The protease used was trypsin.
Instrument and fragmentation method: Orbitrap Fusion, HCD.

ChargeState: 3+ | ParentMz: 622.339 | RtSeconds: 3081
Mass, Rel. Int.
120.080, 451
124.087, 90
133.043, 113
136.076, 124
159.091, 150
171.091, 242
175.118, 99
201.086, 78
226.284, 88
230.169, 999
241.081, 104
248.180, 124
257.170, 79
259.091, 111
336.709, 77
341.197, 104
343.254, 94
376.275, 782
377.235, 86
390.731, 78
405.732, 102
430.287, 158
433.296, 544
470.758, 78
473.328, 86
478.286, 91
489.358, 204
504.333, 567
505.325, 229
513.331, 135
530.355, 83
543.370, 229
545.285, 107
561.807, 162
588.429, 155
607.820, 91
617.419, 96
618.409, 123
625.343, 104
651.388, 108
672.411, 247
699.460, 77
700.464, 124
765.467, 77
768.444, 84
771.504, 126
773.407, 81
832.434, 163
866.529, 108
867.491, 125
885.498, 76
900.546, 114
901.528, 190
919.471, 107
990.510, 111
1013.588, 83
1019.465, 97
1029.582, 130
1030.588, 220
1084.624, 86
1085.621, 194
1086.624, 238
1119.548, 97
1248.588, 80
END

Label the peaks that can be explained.
* 376.275 = y1
* 433.296 = y2
* 504.333 = y3
* 617.419 = y4
* 430.287 = b2
* 543.370 = b3
* 672.411 = b4
* 832.434 = b5
* 919.471 = b6
* 990.510 = b7
* 1119.548 = b8
* 1248.588 = b9
* 133.043 = immonium C(cam)
* 230.169 = whole tag

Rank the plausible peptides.
[TMT6plex]-SLLEC[Carbamidomethyl]SAEEIAGK[TMT6plex]
Confidence: almost certain, 99%